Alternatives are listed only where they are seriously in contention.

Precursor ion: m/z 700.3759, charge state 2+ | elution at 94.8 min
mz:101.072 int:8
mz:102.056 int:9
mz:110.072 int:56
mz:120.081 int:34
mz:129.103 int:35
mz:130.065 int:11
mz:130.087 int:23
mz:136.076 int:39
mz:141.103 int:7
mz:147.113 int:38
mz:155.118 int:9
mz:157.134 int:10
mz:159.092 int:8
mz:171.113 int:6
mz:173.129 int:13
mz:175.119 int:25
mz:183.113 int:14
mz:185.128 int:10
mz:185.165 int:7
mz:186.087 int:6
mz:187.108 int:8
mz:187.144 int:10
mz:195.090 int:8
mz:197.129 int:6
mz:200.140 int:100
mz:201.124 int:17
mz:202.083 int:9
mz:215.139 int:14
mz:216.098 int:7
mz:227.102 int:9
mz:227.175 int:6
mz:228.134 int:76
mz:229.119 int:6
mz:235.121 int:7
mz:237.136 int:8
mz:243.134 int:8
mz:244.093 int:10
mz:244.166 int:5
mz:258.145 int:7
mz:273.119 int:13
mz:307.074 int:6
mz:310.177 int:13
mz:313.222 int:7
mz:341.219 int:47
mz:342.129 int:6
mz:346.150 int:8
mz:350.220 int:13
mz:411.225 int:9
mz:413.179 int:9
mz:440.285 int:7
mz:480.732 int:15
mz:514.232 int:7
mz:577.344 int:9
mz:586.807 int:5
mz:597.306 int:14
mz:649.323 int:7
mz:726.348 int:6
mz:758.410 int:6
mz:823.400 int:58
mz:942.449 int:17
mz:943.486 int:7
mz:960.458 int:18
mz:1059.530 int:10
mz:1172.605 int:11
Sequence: NILVHPEWTYK 0.99
Modified residues: none
Elemental formula: C67H98N16O17
Monoisotopic mass: 1398.7296 Da
Precursor error: +5.5 ppm
Backbone bonds with an ion: 9 of 10
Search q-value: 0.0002
Source protein: Mitochondrial import inner membrane translocase subunit TIM50 (scpl-4, Q22647)
Residues whose order the peaks leave open: N1-I2
Fragment annotation: y_1 147.113; y_2 310.177; y_3 411.225; y_4 597.306; y_5 726.348; y_6 823.400; y_7 960.458; y_7^2 480.732; y_8 1059.530; y_9 1172.605; y_9^2 586.807; b_2 228.134; b_3 341.219; b_4 440.285; b_5 577.344; y_1-H2O 129.103; y_1-NH3 130.087; y_7-H2O 942.449; a_2 200.140; a_3 313.222; internal PE 227.102; internal IL 227.175; internal HP 235.121; internal VH 237.136; internal LVH 350.220; internal PEW 413.179; internal PEWT 514.232; Imm-E 102.056; Imm-H 110.072; Imm-Y 136.076; Imm-W 159.092

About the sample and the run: Species listed for the study: Caenorhabditis elegans and Homo sapiens. The enzyme used for digestion was trypsin. MS instrument: Q Exactive HF | fragmentation: HCD.